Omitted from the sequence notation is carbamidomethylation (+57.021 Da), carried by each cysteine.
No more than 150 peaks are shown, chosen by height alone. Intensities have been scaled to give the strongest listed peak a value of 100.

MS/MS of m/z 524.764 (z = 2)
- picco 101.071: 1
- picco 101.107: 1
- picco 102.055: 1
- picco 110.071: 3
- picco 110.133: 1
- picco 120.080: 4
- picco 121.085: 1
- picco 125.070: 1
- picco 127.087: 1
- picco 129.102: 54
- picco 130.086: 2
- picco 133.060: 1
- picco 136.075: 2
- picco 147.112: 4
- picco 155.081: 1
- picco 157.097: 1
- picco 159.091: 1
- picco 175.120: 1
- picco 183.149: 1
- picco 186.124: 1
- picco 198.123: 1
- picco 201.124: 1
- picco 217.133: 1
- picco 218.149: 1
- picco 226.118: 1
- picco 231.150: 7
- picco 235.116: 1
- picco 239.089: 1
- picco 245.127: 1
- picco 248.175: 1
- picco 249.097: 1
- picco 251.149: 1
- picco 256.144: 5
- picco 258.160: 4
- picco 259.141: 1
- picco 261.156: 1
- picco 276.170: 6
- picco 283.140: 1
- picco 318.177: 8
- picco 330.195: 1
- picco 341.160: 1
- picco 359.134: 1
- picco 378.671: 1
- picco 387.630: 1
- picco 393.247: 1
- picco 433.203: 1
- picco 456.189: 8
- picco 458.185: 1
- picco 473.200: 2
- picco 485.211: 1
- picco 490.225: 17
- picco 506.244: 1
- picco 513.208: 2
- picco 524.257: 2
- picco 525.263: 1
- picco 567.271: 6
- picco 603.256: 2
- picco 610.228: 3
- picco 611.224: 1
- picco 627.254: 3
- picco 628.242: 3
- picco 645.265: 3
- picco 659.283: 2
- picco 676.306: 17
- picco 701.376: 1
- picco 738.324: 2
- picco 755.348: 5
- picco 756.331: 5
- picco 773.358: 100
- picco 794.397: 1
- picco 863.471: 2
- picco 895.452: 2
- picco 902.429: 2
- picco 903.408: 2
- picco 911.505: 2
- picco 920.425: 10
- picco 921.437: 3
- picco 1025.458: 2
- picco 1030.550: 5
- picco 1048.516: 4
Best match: KFVADGVFK with a potassium ion in place of a proton (+37.956 Da) (unlocalised)
Reliability: probable, 90%
Ions assigned: 147.112 y1, 393.247 y3, 603.256 y5, 773.358 y7, 920.425 y8, 276.170 b2, 755.348 b7, 129.102 y1-H2O, 130.086 y1-NH3, 756.331 y7-NH3, 378.671 y7-NH3++, 903.408 y8-NH3, 258.160 b2-H2O, 259.141 b2-NH3, 738.324 b7-NH3, 101.107 a1, 248.175 a2, 1048.516 p, 157.097 int GV, 120.080 imm. F, 121.085 imm. F 13C

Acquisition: Experimental condition: organism: Lepyronia quadrangularis; material: spermatostyles (pooled from several males); extract: SDS-PAGE gel slice, in-gel tryptic digest; fraction: gel slice 4. The proteins were cleaved with trypsin. Spectrometer: Orbitrap Fusion Lumos.